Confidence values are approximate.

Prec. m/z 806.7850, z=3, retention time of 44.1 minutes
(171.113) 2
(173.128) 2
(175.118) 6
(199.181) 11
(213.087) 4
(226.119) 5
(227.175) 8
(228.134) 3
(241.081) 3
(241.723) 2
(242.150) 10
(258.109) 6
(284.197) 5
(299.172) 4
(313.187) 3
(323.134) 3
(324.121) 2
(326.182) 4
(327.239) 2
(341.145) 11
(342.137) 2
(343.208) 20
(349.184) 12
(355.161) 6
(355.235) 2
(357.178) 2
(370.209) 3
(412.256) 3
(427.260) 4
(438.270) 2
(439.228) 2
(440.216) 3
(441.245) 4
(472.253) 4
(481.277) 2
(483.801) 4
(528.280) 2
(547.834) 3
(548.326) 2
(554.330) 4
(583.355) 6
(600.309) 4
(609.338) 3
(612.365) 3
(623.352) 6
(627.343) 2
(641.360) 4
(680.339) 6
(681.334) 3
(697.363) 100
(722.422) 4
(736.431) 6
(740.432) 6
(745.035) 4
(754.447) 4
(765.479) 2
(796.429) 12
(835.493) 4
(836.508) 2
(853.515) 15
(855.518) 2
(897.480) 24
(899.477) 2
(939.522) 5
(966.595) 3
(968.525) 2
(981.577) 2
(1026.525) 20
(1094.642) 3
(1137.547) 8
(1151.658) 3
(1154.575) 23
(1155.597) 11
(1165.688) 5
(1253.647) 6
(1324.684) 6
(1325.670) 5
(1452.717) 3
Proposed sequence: ILGAGAASIVIQAVQETVPQEPAR
Posterior probability: 99%
Mods: none
Molecular formula: C106H180N30O34
Error: +2.2 ppm
Explained intensity: 75%
Bonds covered: 21 of 23
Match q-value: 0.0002
Neutral mass: 2417.333 Da
Explained peaks:
175.118	y1
343.208	y3
472.253	y4
600.309	y5
697.363	y6
349.184	y6^2
796.429	y7
897.480	y8
1026.525	y9
1154.575	y10
1253.647	y11
1324.684	y12
968.525	y18^2
227.175	b2
284.197	b3
355.235	b4
412.256	b5
554.330	b7
641.360	b8
754.447	b9
853.515	b10
966.595	b11
1094.642	b12
1165.688	b13
326.182	y3-NH3
680.339	y6-NH3
1137.547	y10-NH3
623.352	b8-H2O
736.431	b9-H2O
835.493	b10-H2O
199.181	a2
327.239	a4
171.113	internal LG
226.119	internal PQ
228.134	internal VQ
242.150	internal IQ
258.109	internal QE
299.172	internal QAV
313.187	internal IQA
355.161	internal PQE
357.178	internal VQE

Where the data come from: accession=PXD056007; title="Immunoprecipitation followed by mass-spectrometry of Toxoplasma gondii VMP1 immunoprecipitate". The specimen is from Toxoplasma gondii RH. Tachyzoites lysed in NP-40 buffer; anti-HA immunoprecipitation with protein A/G magnetic beads; short SDS-PAGE, in-gel trypsin digestion; LC-MS/MS on Q Exactive HF with HCD fragmentation. Sample details: strain: RH TIR1; material: tachyzoites grown in human foreskin fibroblasts; genotype: VMP1 auxin-inducible degron, HA-tagged; treatment: no auxin (IAA); time: 48 h post-infection; extract: anti-HA immunoprecipitate. Digestion enzyme: trypsin. Acquisition: HCD on Q Exactive HF.